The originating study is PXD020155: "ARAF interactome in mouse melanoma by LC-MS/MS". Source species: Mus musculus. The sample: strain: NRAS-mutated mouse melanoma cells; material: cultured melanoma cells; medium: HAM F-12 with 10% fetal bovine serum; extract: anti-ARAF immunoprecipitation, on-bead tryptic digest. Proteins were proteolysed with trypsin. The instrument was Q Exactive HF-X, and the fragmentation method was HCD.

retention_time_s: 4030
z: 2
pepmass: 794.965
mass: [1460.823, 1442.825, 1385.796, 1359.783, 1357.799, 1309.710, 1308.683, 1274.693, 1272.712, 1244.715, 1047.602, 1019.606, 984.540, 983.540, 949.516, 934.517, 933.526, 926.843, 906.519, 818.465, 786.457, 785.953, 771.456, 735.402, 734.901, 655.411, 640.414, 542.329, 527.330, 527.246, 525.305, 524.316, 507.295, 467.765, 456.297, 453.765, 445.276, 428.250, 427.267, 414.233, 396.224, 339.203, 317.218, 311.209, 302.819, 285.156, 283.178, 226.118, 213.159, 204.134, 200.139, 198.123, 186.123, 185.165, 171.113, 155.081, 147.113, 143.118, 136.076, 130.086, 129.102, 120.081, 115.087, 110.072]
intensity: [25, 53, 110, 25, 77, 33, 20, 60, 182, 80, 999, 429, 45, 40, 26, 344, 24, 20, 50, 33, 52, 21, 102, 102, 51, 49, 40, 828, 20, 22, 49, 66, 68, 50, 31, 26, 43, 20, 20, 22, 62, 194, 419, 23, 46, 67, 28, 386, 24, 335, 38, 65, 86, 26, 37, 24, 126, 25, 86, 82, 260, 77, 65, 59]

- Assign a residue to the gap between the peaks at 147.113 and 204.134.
  Taking the difference yields 57.021, in agreement with glycine (G), residue mass 57.021.

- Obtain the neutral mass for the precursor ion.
  It is 1587.915 Da, since (m/z − 1.00728) × 2 gives that value.

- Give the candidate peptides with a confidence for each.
  VLSRALMYIPQLGK
Posterior probability: 99%
Next best: nothing close

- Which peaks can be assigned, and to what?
  147.113 is y1; 204.134 is y2; 317.218 is y3; 445.276 is y4; 542.329 is y5; 655.411 is y6; 949.516 is y8; 213.159 is b2; 456.297 is b4; 527.330 is b5; 640.414 is b6; 771.456 is b7; 934.517 is b8; 467.765 is b8^2; 1047.602 is b9; 1272.712 is b11; 1385.796 is b12; 1442.825 is b13; 129.102 is y1-H2O; 130.086 is y1-NH3; 186.123 is y2-H2O; 427.267 is y4-H2O; 428.250 is y4-NH3; 525.305 is y5-NH3; 185.165 is a2; 906.519 is a8; 1019.606 is a9; 1244.715 is a11; 1357.799 is a12; 785.953 is precursor-H2O^2; 786.457 is precursor-NH3^2; 143.118 is internal LG-CO; 171.113 is internal LG; 198.123 is internal PQ-CO; 226.118 is internal PQ; 339.203 is internal IPQ; 396.224 is internal PQLG; 136.076 is imm(Y)

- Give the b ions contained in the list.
  b2, b4, b5, b6, b7, b8, b9, b11, b12 and b13.

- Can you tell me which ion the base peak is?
  Assignment for m/z 1047.602: b9, i.e. the first 9 residues (VLSRALMYI), charge 1+.

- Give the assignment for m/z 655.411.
  m/z 655.411 is labelled y6, which refers to the last 6 residues (IPQLGK), charge 1+.